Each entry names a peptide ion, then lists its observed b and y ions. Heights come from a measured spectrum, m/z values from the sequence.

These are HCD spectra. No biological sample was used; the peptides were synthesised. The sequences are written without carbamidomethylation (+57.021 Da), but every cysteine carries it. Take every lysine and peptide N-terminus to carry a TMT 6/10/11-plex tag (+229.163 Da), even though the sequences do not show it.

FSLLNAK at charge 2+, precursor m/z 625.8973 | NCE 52
376.28,27% y1;
377.24,62% b1;
447.31,15% y2;
464.27,100% b2;
561.36,15% y3;
577.35,39% b3;
674.44,6% y4;
690.44,10% b4;
787.52,2% y5;
804.48,7% b5

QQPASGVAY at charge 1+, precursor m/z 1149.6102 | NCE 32
253.12,2% y2;
358.23,52% b1;
486.29,100% b2;
583.34,6% b3;
654.38,27% b4;
664.33,15% y7;
741.41,24% b5;
792.39,2% y8;
798.43,40% b6;
897.50,44% b7;
968.54,27% b8

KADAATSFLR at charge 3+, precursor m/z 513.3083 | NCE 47
175.12,76% y1;
288.20,7% y2;
294.22,7% b1(2+);
329.74,4% b2(2+);
387.25,100% b3(2+);
422.77,33% b4(2+);
435.27,6% y3;
458.29,35% b5(2+);
508.81,22% b6(2+);
522.30,8% y4;
552.33,11% b7(2+);
587.43,2% b1;
623.35,5% y5;
694.39,5% y6;
765.43,32% y7;
773.49,5% b3;
844.53,3% b4;
880.45,4% y8;
915.57,3% b5;
951.49,6% y9

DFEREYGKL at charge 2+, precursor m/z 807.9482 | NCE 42
345.20,100% b1;
489.36,12% y2;
492.27,33% b2;
497.80,32% y6(2+);
546.38,53% y3;
621.31,51% b3;
635.85,72% y8(2+);
709.44,45% y4;
742.40,11% b8(2+);
777.41,33% b4;
838.49,39% y5;
906.45,10% b5;
994.59,14% y6;
1270.70,11% y8

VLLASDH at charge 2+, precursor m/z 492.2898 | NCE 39
156.08,100% y1;
271.10,18% y2;
329.24,33% b1;
358.14,9% y3;
429.17,6% y4;
442.32,46% b2;
542.26,2% y5;
555.41,40% b3;
626.44,25% b4;
655.34,2% y6;
713.48,9% b5;
828.50,28% b6

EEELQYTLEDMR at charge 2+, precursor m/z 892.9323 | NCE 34
175.12,12% y1;
306.16,100% y2;
359.21,12% b1;
421.19,8% y3;
488.26,11% b2;
550.23,1% y4;
617.30,19% b3;
663.31,2% y5;
730.38,13% b4;
764.36,4% y6;
858.44,23% b5;
927.42,5% y7;
1021.50,9% b6;
1055.48,4% y8;
1122.55,8% b7;
1168.57,6% y9;
1235.64,4% b8;
1297.61,5% y10;
1364.68,5% b9;
1426.65,5% y11;
1479.71,20% b10;
1610.75,2% b11

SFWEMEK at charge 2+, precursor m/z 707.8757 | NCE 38
317.20,100% b1;
376.28,88% y1;
464.27,77% b2;
505.32,42% y2;
636.36,70% y3;
650.35,42% b3;
765.40,45% y4;
779.39,71% b4;
910.43,24% b5;
951.48,35% y5;
1039.48,23% b6;
1098.55,21% y6

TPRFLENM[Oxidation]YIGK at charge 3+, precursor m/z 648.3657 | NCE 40
273.69,1% y3(2+);
292.69,13% b3(2+);
331.22,26% b1;
366.22,3% b4(2+);
376.28,29% y1;
422.77,3% b5(2+);
433.30,100% y2;
487.29,19% b6(2+);
544.31,26% b7(2+);
546.38,49% y3;
584.37,2% b3;
617.83,6% b8(2+);
709.44,27% y4;
731.44,2% b4;
758.41,1% y10(2+);
844.52,2% b5;
973.57,7% b6;
1087.61,8% b7

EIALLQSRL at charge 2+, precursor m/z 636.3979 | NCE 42
132.10,3% y1;
288.20,6% y2;
359.21,76% b1;
375.24,8% y3;
472.30,35% b2;
503.29,10% y4;
543.33,91% b3;
570.85,15% b8(2+);
616.38,12% y5;
656.42,100% b4;
729.46,7% y6;
769.50,33% b5;
800.50,29% y7;
897.56,7% b6;
913.58,21% y8;
984.59,5% b7

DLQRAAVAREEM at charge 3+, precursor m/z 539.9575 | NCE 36
150.06,40% y1;
279.10,2% y2;
345.20,83% b1;
367.68,1% y6(2+);
371.72,71% b4(2+);
407.24,9% b5(2+);
442.76,18% b6(2+);
458.28,53% b2;
492.30,47% b7(2+);
516.77,6% y9(2+);
527.81,42% b8(2+);
564.24,7% y4;
580.80,7% y10(2+);
586.34,31% b3;
635.28,44% y5;
637.34,100% y11(2+);
670.39,2% b10(2+);
734.35,34% y6;
805.39,37% y7;
876.42,39% y8

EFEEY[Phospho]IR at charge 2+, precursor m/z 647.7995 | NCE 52
175.12,100% y1;
288.20,13% y2;
359.21,79% b1;
506.28,45% b2;
531.23,9% y3;
635.32,61% b3;
660.28,5% y4;
764.37,20% b4

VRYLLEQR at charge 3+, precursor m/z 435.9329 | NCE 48
175.12,100% y1;
243.17,77% b2(2+);
303.18,93% y2;
324.71,28% b3(2+);
329.24,55% b1;
381.25,26% b4(2+);
432.22,28% y3;
437.79,6% b5(2+);
485.34,6% b2;
502.31,5% b6(2+);
545.30,33% y4;
648.40,3% b3;
658.39,13% y5;
761.49,3% b4;
821.45,9% y6